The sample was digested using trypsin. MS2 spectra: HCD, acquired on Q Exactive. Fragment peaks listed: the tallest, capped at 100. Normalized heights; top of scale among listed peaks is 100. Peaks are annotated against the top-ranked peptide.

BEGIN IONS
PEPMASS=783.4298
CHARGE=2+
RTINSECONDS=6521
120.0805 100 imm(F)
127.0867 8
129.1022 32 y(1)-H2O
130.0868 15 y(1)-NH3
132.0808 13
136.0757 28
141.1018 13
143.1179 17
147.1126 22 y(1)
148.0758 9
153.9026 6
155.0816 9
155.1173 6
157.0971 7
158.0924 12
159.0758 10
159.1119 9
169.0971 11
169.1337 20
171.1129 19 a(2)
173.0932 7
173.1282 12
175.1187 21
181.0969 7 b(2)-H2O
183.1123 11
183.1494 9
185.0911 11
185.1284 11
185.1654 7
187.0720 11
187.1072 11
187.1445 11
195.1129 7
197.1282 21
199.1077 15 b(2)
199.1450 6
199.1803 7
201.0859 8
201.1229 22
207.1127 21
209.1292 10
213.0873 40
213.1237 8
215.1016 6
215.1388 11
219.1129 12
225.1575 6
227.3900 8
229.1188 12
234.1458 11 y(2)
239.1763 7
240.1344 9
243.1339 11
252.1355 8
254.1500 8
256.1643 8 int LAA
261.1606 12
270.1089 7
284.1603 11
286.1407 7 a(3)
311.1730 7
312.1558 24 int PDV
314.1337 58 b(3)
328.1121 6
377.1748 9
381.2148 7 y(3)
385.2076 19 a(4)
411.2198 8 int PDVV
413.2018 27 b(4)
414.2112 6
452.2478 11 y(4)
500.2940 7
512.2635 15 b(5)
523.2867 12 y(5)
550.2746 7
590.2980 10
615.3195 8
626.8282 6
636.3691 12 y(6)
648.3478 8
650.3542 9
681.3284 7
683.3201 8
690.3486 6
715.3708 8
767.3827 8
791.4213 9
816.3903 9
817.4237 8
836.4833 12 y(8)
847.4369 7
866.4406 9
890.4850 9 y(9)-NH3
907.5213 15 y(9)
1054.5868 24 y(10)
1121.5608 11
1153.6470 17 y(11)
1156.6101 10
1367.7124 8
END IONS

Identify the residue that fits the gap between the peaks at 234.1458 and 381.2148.
Observed difference: 147.0690. Matching residue: phenylalanine (F). Residue mass: 147.0684.

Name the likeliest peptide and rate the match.
1. TPDVVFASILAAFSK (99%)

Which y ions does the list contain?
y1, y2, y3, y4, y5, y6, y8, y9, y10 and y11.

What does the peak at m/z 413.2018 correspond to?
It is b(4) at m/z 413.2018: the first 4 residues (TPDV), charge 1+.